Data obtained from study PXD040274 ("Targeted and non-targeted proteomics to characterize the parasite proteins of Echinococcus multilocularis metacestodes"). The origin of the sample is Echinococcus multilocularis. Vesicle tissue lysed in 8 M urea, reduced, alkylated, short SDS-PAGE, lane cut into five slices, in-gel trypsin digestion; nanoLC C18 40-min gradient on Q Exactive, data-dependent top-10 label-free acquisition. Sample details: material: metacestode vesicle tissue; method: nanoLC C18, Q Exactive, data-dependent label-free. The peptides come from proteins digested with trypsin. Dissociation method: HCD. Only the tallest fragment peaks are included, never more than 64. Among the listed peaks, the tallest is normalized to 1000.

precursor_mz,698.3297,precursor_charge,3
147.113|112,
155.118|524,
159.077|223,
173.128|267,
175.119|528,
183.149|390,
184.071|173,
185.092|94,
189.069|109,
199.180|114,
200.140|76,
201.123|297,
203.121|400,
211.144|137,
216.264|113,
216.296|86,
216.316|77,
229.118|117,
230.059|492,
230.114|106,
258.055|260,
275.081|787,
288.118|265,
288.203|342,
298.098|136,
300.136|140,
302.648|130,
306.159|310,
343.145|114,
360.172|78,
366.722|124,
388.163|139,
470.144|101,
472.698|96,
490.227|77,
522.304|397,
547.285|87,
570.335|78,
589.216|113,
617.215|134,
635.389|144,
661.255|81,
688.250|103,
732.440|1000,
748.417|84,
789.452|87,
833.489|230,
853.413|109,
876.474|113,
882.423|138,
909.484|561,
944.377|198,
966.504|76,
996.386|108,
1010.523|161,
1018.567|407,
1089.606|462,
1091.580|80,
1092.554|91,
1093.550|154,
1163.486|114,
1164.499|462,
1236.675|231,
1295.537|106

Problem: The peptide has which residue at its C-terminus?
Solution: Residue: arginine (R).

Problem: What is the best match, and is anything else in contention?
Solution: C(+57.02)NIGDC(+57.02)HFAGQTPISFIR, 99%

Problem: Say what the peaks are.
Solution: y1 175.119, b2-NH3 258.055, b2 275.081, y2 288.203, a3 360.172, y6^2+ 366.722, b3 388.163, internal GDC(+57.02)H 470.144, y4 522.304, y5 635.389, y6 732.440, y7 833.489, y15^2+ 853.413, y9 1018.567, y10 1089.606, y11 1236.675

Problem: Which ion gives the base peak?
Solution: The signal at m/z 732.440 is annotated y6: the last 6 residues (PISFIR), charge 1+.

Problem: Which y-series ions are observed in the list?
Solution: y1, y2, y4, y5, y6, y7, y9, y10, y11 and y15.

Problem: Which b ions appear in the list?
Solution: b2 and b3.